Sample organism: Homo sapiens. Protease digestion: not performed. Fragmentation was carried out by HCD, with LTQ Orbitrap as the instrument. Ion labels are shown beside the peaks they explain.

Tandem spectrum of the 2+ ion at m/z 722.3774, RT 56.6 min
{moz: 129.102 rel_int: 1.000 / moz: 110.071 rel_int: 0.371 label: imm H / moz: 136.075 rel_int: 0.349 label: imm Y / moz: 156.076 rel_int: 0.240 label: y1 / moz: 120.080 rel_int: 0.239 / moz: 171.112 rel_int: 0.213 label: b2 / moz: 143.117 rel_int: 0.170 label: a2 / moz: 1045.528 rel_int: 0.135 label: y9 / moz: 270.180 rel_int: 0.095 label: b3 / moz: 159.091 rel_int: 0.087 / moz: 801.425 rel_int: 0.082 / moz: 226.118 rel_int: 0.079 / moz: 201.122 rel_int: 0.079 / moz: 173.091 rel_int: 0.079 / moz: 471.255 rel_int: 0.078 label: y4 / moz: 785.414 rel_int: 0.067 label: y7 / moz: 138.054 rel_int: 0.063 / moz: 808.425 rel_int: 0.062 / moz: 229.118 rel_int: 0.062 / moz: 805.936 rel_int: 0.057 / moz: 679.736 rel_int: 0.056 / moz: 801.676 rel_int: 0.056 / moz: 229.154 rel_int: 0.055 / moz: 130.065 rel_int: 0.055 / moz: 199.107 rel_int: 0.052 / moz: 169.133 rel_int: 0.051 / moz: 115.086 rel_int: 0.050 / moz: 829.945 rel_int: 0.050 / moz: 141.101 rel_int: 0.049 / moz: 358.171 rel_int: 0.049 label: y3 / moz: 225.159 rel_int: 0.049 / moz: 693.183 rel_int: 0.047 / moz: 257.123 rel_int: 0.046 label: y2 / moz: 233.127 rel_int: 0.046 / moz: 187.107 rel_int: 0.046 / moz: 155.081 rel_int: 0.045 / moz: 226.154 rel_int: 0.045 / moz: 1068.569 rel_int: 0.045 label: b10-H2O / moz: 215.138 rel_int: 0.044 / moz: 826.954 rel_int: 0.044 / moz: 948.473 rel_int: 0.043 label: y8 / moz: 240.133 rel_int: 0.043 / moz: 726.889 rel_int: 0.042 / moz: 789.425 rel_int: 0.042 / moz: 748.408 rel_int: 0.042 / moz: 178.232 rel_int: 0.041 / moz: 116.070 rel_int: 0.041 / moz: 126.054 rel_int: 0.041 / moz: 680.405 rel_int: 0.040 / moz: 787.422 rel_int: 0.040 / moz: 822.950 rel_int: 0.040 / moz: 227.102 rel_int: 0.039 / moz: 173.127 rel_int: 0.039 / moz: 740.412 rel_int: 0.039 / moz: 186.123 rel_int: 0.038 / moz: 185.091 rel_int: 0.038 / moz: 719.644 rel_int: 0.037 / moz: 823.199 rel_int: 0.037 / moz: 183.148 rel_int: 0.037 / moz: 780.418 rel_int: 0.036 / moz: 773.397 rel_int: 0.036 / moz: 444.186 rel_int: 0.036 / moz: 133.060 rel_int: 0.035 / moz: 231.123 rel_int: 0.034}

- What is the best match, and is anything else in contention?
  AVVEPYNSILTTH (prob. 99%)

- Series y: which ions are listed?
  y1, y2, y3, y4, y7, y8 and y9.

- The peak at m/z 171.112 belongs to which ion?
  The peak at m/z 171.112 comes from b2, that is, the first 2 residues (AV), charge 1+.